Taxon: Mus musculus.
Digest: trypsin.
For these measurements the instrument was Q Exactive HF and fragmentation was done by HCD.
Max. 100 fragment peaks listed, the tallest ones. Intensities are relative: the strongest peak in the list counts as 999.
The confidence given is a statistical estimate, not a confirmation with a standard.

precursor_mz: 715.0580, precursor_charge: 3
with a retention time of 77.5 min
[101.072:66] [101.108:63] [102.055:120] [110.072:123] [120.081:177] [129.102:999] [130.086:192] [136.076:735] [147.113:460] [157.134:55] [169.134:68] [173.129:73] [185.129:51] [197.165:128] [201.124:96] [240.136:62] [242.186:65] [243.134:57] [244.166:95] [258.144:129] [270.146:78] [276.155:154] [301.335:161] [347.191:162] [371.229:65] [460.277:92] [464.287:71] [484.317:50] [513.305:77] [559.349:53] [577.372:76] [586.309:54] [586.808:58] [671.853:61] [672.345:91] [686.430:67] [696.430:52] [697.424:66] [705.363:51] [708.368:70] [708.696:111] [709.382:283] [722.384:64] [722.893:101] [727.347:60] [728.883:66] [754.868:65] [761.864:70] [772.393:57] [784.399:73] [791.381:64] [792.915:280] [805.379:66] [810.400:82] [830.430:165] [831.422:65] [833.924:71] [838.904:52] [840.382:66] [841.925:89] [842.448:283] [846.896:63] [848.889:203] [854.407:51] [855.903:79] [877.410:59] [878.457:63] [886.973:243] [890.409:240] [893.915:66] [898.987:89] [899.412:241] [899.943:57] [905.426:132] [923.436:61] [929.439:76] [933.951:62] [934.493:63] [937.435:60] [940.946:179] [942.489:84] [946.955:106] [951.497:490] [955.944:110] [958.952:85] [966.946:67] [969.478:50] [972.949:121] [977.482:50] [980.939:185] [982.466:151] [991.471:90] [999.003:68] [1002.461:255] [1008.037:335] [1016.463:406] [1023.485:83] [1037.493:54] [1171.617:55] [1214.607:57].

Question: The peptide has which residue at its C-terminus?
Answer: Residue: lysine (K).

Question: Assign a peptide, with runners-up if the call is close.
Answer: KLELSENRISGDLEVLAEK
Certainty: very high

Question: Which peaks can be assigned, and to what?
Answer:
y1	147.113
y2	276.155
y3	347.191
y4	460.277
y5	559.349
y13^2	722.384
y15^2	830.430
y16^2	886.973
y17^2	951.497
y18^2	1008.037
b2	242.186
b3	371.229
b4	484.317
b12^2	671.853
b14^2	792.915
b15^2	842.448
b16^2	898.987
y1-H2O	129.102
y1-NH3	130.086
y2-H2O	258.144
y16-NH3^2	878.457
y17-H2O^2	942.489
b14-NH3^2	784.399
a1	101.108
precursor-NH3^3	709.382
E immonium	102.055

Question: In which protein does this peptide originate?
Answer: Acidic leucine-rich nuclear phosphoprotein 32 family member A (Anp32a, O35381), residues 68 to 86 (shared; other genes: 1).